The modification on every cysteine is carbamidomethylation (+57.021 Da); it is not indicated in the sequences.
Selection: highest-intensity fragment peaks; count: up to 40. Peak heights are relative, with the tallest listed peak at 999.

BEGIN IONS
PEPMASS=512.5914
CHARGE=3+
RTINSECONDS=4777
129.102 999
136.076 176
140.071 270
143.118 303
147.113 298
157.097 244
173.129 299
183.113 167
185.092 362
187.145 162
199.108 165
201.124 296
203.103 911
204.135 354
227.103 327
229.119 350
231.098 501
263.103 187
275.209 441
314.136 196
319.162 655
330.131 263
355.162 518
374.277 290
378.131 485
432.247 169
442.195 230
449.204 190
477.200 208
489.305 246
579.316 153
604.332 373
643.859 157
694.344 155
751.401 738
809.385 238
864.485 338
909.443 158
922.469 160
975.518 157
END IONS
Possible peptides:
#1 TESPEQIFDDVKK, 0.99
Precursor mass error: +0.6 ppm
Share of listed intensity explained: 56%
Backbone bonds with an ion: 8 of 12
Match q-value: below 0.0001
Protein match: UDP-N-acetylmuramoyl-L-alanyl-D-glutamate--2,6-diaminopimelate ligase (murE, Q8R635)
Residues: 402-414
Species: Fusobacterium nucleatum
Fragment assignments: 129.102 [y1-18], 203.103 [a2], 751.401 [y6], 355.162 [PEQ internal], 231.098 [b2], 378.131 [FDD internal], 275.209 [y2], 604.332 [y5], 864.485 [y7], 147.113 [y1], 374.277 [y3], 330.131 [DDV internal], 489.305 [y4], 442.195 [SPEQ internal], 477.200 [FDDV internal], 314.136 [ESP internal], 975.518 [y8-17]

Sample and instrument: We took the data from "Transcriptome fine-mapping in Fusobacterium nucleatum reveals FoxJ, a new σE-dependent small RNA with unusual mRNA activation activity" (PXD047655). The biological source of the sample is Fusobacterium nucleatum subsp. nucleatum ATCC 23726. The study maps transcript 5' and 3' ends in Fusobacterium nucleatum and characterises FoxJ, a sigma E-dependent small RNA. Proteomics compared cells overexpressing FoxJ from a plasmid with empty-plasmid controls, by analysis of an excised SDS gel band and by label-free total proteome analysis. Sample conditions: strain: ATCC 23726; material: cells; genome: NZ_CP028109.1. Digested with trypsin. Note that the data were acquired on Orbitrap Fusion with HCD fragmentation.